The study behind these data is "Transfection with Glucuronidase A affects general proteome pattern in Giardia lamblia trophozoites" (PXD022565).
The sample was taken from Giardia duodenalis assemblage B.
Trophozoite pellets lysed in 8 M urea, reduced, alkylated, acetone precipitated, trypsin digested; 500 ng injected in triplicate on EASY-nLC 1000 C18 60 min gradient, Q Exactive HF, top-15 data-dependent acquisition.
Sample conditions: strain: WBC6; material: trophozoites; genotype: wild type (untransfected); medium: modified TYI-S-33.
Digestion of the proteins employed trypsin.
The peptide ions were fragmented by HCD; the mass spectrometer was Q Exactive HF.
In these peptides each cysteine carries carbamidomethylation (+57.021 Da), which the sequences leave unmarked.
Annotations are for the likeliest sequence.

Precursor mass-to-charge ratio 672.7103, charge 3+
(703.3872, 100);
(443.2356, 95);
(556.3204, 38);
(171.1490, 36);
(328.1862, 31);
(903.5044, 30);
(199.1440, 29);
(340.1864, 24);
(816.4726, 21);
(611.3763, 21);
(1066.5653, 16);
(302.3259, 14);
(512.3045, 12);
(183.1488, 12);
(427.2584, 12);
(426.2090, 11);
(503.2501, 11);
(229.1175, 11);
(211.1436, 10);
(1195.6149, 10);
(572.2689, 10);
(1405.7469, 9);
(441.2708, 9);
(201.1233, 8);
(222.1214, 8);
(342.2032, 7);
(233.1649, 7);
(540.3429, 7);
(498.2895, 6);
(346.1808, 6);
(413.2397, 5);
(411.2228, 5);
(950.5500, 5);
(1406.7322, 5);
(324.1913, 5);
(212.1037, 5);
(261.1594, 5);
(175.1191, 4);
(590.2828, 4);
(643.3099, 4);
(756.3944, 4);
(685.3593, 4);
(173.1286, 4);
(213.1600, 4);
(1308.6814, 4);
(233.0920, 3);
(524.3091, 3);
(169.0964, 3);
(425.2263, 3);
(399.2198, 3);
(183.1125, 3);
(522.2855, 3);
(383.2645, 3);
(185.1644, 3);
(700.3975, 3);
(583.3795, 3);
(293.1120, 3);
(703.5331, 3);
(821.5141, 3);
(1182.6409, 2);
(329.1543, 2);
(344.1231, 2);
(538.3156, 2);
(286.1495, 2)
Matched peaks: 703.3872 y6; 443.2356 y4; 556.3204 y5; 171.1490 a2; 328.1862 b3; 903.5044 y8; 199.1440 b2; 340.1864 int PLE; 816.4726 y7; 611.3763 b6; 1066.5653 y9; 183.1488 int PL-28; 427.2584 b4; 426.2090 y4-17; 503.2501 int PLEY; 229.1175 int VE; 211.1436 int PL; 1195.6149 y10; 1405.7469 y12; 441.2708 int VEVL; 201.1233 int SI; 222.1214 y4^2+; 342.2032 int EVL; 233.1649 int IF-28; 540.3429 b5; 346.1808 y3; 413.2397 int EVLA; 411.2228 int APLE; 950.5500 b9; 324.1913 int EVL-18; 212.1037 int PN; 261.1594 int IF; 175.1191 y1; 590.2828 int PLEYS; 173.1286 int SI-28; 213.1600 int VL; 169.0964 int AP; 425.2263 y4-18; 183.1125 int SI-18; 185.1644 int VL-28; 583.3795 a6; 293.1120 int EY; 821.5141 b8; 1182.6409 b11-18; 329.1543 y3-17
Candidate peptides:
1) VVEVLAPLEYSIFLPNGR (0.99)
Monoisotopic mass: 2015.1092 Da
Precursor error: -0.0 ppm
Matched intensity: 88%
Neutral mass: 2015.109 Da
Order not fixed by the main ion series: P7-L8, N16-G17